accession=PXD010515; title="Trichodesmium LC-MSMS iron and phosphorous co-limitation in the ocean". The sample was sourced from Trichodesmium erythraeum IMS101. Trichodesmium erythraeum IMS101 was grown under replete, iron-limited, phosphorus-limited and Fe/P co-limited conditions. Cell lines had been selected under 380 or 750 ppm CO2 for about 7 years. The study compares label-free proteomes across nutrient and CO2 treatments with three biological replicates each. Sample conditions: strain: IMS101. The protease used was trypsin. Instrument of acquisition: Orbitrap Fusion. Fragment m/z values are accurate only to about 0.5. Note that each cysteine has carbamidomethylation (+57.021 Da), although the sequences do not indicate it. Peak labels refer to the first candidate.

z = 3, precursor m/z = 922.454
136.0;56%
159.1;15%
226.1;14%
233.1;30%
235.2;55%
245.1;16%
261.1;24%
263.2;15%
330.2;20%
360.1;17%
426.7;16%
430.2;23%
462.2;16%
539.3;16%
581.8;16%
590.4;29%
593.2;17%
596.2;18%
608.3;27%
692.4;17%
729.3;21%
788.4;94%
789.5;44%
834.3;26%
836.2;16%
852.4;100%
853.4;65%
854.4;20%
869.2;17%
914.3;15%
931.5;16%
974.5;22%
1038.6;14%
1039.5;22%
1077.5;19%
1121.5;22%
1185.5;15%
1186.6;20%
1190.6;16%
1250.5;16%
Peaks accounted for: {"608.3": "y5", "1038.6": "y8", "1185.5": "y9", "263.2": "b2", "360.1": "b3", "590.4": "y5-H2O", "245.1": "b2-H2O", "931.5": "b8-H2O", "235.2": "a2", "426.7": "b7 2+ or y7 2+", "593.2": "y9 2+ or b5-NH3", "834.3": "b7-H2O or y7-H2O", "852.4": "y7 or b7", "136.0": "imm(Y)", "159.1": "imm(W)"}
Best hit: VYPYSNKPFDQIQFWPM(+15.99)GQYIK
Assignment confidence: 0.90
Also possible: none
Modifications: oxidation on M17
Formula: C133H185N29O34S
Monoisotopic mass: 2764.3359 Da
Observed mass: 2764.340 Da
Order not fixed by the main ion series: V1-Y2, Y4-Q13, W15-M17, G18-K22